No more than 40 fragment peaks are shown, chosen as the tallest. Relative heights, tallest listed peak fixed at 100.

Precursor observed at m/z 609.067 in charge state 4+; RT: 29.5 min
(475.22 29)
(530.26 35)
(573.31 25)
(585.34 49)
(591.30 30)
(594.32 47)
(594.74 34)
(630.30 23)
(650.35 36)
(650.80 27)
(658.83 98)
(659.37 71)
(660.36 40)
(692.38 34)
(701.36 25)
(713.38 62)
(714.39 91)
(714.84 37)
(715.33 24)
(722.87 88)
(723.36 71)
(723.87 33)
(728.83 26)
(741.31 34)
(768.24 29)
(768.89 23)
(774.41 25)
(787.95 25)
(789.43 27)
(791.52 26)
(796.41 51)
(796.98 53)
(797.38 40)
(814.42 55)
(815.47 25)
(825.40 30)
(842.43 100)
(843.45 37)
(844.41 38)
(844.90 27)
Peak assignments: b5 = 585.34, y10^2+ = 594.32, y11^2+ = 658.83, y5 = 659.37, y5 isotope = 660.36, b6 = 713.38, y12^2+ = 722.87, y13^2+ = 796.41, b7 = 842.43, b7 isotope = 843.45
ID: IVRSEQEFQEQLESARREAK (prob. 99%)
Formula: C102H169N33O36
Calculated monoisotopic mass: 2432.2408 Da
Explained intensity: 38%
Backbone bonds with an ion: 7 of 19

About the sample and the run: This sample is of Homo sapiens origin. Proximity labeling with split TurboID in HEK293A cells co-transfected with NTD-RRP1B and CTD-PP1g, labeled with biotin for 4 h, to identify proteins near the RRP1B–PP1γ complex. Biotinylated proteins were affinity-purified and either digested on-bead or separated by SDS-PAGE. Conditions of this sample: strain: HEK293A; material: cells; genotype: co-transfected NTD-RRP1B and CTD-PP1g split TurboID; treatment: biotin labeling; time: 4 h biotin labeling; extract: streptavidin affinity purification, on-bead digestion. Cleavage enzyme: trypsin. Spectra from LTQ Orbitrap, fragmentation method HCD. The fragment scans are low resolution (about ±0.5 m/z).